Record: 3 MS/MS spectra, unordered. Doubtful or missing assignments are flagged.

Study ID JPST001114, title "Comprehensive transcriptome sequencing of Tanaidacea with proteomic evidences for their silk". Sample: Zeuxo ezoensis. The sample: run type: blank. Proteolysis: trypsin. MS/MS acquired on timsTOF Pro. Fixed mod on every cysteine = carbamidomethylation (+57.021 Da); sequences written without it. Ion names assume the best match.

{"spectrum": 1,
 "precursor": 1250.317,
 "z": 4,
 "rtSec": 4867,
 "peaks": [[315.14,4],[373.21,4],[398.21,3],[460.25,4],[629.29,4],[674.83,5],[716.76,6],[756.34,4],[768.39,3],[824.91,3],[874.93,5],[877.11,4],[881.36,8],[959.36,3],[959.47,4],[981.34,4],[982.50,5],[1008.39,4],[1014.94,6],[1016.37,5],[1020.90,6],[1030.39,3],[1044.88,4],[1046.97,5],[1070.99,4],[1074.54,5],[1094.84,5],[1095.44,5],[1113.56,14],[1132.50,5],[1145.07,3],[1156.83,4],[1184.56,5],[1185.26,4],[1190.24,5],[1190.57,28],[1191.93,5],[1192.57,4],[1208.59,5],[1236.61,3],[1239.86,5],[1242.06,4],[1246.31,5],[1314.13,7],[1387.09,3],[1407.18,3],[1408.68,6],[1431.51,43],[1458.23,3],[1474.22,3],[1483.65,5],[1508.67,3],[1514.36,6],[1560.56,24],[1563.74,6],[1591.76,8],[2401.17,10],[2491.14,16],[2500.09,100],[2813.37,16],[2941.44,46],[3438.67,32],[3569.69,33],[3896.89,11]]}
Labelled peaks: nothing assigned
Proposed peptide: unidentified

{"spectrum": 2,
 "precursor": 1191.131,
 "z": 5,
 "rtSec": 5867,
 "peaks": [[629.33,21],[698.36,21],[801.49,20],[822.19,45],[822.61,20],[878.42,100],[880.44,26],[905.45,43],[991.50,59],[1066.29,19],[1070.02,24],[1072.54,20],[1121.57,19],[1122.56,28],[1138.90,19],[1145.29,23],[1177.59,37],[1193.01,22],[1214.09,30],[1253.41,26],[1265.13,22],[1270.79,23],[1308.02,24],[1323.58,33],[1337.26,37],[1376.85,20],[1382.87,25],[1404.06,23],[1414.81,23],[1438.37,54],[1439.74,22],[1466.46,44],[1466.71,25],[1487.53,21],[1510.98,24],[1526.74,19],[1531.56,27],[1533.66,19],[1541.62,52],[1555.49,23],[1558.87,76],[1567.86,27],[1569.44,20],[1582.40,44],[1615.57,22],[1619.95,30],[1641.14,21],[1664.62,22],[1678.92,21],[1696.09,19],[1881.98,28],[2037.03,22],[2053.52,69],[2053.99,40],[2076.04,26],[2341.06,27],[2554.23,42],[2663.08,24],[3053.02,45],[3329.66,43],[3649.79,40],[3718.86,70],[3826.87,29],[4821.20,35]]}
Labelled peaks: nothing assigned
Proposed peptide: no confident match

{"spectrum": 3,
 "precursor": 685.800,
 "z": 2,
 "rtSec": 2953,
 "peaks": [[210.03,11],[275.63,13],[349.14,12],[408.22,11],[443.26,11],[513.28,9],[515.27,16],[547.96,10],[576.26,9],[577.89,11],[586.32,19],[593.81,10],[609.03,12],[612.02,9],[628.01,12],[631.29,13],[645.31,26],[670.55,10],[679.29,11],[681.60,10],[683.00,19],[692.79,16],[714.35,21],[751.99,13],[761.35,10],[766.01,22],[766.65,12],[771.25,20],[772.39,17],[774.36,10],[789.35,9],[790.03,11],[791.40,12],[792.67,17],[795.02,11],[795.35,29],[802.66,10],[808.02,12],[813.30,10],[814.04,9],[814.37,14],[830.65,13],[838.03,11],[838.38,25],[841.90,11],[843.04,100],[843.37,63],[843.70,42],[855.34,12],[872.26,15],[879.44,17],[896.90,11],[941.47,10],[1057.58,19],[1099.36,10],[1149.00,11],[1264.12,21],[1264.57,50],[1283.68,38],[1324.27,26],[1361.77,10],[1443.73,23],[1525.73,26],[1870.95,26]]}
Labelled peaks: nothing assigned
Proposed peptide: none found